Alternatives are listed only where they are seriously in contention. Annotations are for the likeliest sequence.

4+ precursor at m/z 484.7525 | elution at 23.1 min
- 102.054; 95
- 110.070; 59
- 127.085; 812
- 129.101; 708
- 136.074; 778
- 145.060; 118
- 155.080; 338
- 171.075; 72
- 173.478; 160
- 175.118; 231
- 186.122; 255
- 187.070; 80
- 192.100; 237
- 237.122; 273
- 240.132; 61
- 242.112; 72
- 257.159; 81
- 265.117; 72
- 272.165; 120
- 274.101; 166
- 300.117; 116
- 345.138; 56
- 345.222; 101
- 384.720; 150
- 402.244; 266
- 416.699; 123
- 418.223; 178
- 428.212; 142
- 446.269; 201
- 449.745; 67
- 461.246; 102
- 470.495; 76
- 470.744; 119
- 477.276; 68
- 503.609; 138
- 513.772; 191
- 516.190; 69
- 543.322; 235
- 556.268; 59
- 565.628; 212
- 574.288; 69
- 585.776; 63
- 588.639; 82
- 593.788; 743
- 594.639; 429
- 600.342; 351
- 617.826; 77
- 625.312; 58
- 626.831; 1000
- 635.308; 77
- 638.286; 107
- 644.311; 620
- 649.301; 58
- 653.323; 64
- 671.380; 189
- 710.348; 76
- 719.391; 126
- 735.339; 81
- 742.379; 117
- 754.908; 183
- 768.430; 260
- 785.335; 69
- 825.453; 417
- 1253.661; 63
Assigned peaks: y1 +R 175.118 | y3 +GL 345.222 | y4 +T 446.269 | y5 +P 543.322 | y5 2+ 272.165 | y6 +G 600.342 | y7 +A 671.380 | y8 +P 768.430 | y8 2+ 384.720 | y9 +G 825.453 | y10 2+ +K 477.276 | y13 2+ +P[+15.9949]GE 626.831 | y13 3+ 418.223 | y15 2+ +GK 719.391 | y16 2+ +A 754.908 | y16 3+ 503.609 | y18 3+ +GE 565.628 | y19 3+ +S 594.639 | y20 4+ +P 470.495 | b2 +GP 155.080 | b3 +S 242.112 | b12 2+ 556.268 | y13-H2O 2+ 617.826 | a2 127.085 | int SG 145.060 | int P[+15.9949]G 171.075 | int GK 186.122 | int GE 187.070 | int AGK 257.159 | int SGE 274.101 | int P[+15.9949]GE 300.117 | int SGEA 345.138 | int KP[+15.9949]GE 428.212 | immonium E 102.054 | y20 4+ iso1 470.744
Peptide call: GPSGEAGKP[+15.9949]GEKGPAGPTGLR
Confidence in the match: 70%
Not ruled out: something unlisted (30%)

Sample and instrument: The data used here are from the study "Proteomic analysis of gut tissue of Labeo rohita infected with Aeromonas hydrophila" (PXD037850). The sample originates from Labeo rohita. Recorded for this sample: material: intestine tissue; treatment: vehicle (PBS injection); time: 48 hours post infection. Cleaved with trypsin. The peptide ions were fragmented by HCD; the mass spectrometer was Orbitrap Fusion.